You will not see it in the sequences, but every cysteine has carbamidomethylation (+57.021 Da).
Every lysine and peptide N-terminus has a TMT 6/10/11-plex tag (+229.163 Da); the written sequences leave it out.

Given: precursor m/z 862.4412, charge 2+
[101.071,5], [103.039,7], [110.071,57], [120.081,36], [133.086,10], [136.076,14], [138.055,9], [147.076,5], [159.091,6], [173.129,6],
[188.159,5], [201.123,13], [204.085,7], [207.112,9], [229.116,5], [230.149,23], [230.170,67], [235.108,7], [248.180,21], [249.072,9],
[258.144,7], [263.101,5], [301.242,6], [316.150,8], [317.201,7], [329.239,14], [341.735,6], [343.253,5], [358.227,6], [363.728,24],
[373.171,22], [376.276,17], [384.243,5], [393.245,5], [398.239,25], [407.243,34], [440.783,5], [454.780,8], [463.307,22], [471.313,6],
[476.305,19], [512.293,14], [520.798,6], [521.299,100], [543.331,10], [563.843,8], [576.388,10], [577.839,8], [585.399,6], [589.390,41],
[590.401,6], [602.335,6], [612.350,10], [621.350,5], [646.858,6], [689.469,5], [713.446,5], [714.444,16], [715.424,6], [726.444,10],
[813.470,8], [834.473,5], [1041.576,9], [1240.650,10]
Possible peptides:
1) VFLHSLDISSFDD [99%]
PTMs: only the fixed ones
Chemical formula: C76[13C]4H119N16[15N]O25
Calculated mass: 1722.8668 Da
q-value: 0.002
Specificity: one end was not made by the enzyme
Residues the ladder does not order: L6-D7, S10-F11
Peak identities:
* 110.071 = immonium H
* 120.081 = immonium F
* 230.170 = tag ion
* 249.072 = y(2)+
* 301.242 = a(1)+
* 316.150 = int. SLD
* 329.239 = b(1)+
* 454.780 = b(6)-H2O++
* 476.305 = b(2)+
* 512.293 = b(7)-H2O++
* 521.299 = b(7)++
* 577.839 = b(8)++
* 589.390 = b(3)+
* 612.350 = b(9)-H2O++
* 621.350 = b(9)++
* 726.444 = b(4)+
* 813.470 = b(5)+
* 1041.576 = b(7)+

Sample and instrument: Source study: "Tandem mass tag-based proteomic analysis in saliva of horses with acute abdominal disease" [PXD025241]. The sample analysed here came from Equus caballus. The sample: material: saliva; mixed conditions: acute abdominal disease and healthy horses with pooled internal standard. Digestion of the proteins employed trypsin. MS instrument: Q Exactive Plus.